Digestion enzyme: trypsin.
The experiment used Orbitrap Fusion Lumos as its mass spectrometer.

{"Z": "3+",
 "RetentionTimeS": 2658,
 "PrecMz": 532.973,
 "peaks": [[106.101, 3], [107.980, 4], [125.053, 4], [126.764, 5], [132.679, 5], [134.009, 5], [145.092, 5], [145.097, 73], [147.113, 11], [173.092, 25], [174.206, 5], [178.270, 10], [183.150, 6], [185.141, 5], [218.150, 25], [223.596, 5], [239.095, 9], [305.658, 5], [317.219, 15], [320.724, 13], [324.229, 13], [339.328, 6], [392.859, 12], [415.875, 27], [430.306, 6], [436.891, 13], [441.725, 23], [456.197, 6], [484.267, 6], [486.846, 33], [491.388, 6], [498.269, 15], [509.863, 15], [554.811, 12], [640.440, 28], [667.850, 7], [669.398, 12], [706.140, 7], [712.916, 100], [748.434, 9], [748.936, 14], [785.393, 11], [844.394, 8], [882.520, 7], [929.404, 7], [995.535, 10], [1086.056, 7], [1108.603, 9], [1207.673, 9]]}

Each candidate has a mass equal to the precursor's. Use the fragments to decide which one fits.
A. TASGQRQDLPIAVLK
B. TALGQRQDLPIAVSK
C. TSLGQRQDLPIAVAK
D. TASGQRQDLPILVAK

D fits best. Matched b and y fragment ions: 9 for A, 4 for B, 4 for C and 11 for D.

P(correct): 99%
Ion assignments:
- a2+, 145.10
- y1+, 147.11
- b2+, 173.09
- y2+, 218.15
- y3+, 317.22
- y6++, 320.72
- internal-LPI, 324.23
- y4+, 430.31
- y6+, 640.44
- y12++, 669.40
- y13++, 712.92
- y14++, 748.43
- y14++ M+1, 748.94
- b8+, 844.39